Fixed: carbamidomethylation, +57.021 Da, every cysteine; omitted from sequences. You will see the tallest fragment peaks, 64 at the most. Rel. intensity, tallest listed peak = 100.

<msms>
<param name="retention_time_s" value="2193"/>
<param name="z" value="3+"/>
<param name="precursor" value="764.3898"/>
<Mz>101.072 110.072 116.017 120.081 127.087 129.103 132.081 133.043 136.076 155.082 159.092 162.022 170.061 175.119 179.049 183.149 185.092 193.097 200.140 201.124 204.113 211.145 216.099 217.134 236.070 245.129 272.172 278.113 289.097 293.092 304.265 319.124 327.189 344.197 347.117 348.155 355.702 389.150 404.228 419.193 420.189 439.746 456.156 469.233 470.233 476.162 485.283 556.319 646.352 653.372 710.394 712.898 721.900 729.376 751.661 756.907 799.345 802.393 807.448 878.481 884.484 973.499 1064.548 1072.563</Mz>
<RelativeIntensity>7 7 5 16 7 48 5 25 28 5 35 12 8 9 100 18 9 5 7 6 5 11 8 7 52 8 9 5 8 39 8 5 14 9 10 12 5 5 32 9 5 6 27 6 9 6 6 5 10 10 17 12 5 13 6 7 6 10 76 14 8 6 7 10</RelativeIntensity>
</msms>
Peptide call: WCEVKVPISQGEAPGPANVPR
P(correct): 99%
Mods: only the fixed ones
Chemical formula: C101H159N29O30S
Calculated monoisotopic mass: 2290.1528 Da
Explained intensity: 35%
Order not shown by the fragments: W1-C2, V4-V6, P7-Q10, G11-E12, N18-V19
Fragment matches:
ion	m/z
y1	175.119
y2	272.172
y4	485.283
y5	556.319
y6	653.372
y6(2+)	327.189
y7	710.394
y7(2+)	355.702
y8	807.448
y8(2+)	404.228
y9	878.481
y9(2+)	439.746
y11	1064.548
b2	347.117
b3	476.162
b6	802.393
a2	319.124
internal-CEV	389.150
immonium Q	101.072
immonium C(cam)	133.043
immonium W	159.092

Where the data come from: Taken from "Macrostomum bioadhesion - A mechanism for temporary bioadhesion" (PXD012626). The biological material was derived from Macrostomum lignano. Enzymatic digestion was performed using trypsin. Peptides were fragmented with HCD and the spectra were recorded on Q Exactive.